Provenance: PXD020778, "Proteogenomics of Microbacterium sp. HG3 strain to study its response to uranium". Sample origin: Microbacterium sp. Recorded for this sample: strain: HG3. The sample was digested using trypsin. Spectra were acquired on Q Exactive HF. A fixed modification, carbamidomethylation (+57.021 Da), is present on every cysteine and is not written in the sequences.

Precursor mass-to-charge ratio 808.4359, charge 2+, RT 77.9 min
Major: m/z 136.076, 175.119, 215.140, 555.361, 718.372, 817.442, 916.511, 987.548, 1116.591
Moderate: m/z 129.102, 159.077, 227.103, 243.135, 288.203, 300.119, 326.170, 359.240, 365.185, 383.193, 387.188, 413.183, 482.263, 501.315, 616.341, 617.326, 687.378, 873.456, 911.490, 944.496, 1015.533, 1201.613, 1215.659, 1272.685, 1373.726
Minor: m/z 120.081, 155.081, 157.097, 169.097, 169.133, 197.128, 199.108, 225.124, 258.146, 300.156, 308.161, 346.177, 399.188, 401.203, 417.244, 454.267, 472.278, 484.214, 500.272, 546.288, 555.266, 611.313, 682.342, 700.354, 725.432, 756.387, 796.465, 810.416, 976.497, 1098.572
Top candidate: ELTGVEAVVTAEEIR
Confidence: highly likely
Explained intensity: 61%; Cleavages seen: 13 of 14; Neutral mass: 1614.857 Da; Order not fixed by the main ion series: E1-L2
Assigned peaks: 175.119 [y1 +R]; 288.203 [y2 +I]; 417.244 [y3 +E]; 546.288 [y4 +E]; 617.326 [y5 +A]; 718.372 [y6 +T]; 817.442 [y7 +V]; 916.511 [y8 +V]; 987.548 [y9 +A]; 1116.591 [y10 +E]; 1215.659 [y11 +V]; 1272.685 [y12 +G]; 1373.726 [y13 +T]; 243.135 [b2 +EL]; 401.203 [b4 +TG]; 500.272 [b5 +V]; 700.354 [b7 +EA]; 1098.572 [y10-H2O]; 225.124 [b2-H2O]; 326.170 [b3-H2O]; 383.193 [b4-H2O]; 482.263 [b5-H2O]; 682.342 [b7-H2O]; 215.140 [a2]; 472.278 [a5]; 129.102 [internal GV-CO]; 157.097 [internal GV]; 159.077 [internal TG]; 258.146 [internal TGV]; 300.156 [internal VEA]; 387.188 [internal TGVE]